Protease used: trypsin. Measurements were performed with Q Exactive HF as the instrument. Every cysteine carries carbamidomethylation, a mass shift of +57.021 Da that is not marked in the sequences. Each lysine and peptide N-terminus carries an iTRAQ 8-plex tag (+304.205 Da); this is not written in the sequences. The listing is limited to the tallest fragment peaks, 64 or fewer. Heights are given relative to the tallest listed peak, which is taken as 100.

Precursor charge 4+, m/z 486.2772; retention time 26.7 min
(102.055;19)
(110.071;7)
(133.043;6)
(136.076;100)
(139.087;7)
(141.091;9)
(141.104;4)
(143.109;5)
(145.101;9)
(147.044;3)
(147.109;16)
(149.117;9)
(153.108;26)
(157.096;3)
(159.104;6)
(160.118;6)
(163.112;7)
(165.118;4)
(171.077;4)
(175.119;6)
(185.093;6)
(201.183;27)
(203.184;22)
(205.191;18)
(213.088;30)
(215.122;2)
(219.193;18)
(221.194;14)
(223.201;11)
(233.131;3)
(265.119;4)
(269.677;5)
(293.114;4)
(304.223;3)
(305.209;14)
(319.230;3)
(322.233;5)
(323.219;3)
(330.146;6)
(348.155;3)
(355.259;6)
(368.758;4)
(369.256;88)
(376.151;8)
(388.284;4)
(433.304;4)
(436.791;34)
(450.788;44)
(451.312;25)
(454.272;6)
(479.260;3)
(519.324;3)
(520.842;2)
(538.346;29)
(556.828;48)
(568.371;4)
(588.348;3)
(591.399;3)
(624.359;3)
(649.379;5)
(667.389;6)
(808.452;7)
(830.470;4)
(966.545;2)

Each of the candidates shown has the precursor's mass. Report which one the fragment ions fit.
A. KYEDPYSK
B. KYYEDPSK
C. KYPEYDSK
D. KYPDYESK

Candidate D. Matches (b and y ions) = 5 for A, 5 for B, 5 for C and 7 for D.

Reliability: high
Peak identities: y1 +K at 451.312, y2 +S at 538.346, y2++ at 269.677, y3 +E at 667.389, b1++ +K at 369.256, b2++ +Y at 450.788, b4++ +PD at 556.828, y1-H2O at 433.304, y3-H2O at 649.379, int. PD-CO at 185.093, int. PD at 213.088, int. YE-CO at 265.119, int. YE at 293.114, E immonium at 102.055, Y immonium at 136.076, intact tag at 305.209